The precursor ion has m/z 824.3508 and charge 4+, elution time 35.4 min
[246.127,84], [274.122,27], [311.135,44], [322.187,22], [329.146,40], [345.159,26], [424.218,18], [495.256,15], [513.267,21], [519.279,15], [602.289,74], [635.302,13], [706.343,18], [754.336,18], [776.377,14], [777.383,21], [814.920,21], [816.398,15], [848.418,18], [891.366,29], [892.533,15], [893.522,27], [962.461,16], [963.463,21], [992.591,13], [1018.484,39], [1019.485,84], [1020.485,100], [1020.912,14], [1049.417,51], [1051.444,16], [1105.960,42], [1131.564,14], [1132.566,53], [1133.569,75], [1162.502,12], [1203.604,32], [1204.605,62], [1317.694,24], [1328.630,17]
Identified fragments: y6+ 602.289, y15++ 891.366, y18++ 1020.912, y19++ 1049.417, y20++ 1105.960, y21++ 1162.502, b2+ 274.122, b3+ 345.159, a2+ 246.127
Putative peptide: C(cam)LAGYYGDAIIGSGDHC(cam)RPC(cam)PC(cam)PDGPESGR (90%)
Modifications: carbamidomethylation on C1, carbamidomethylation on C17, carbamidomethylation on C20 and carbamidomethylation on C22; Molecular formula: C135H204N42O47S4; Calculated monoisotopic mass: 3293.3747 Da; Bond coverage: 8 of 29; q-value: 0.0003; Neutral mass: 3293.374 Da

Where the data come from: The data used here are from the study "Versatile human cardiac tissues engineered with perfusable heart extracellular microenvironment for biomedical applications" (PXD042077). The biological source of the sample is Sus scrofa domesticus. Conditions of this sample: material: decellularized heart extracellular matrix hydrogel. Cleavage enzyme: trypsin. Acquired on Q Exactive HF with HCD.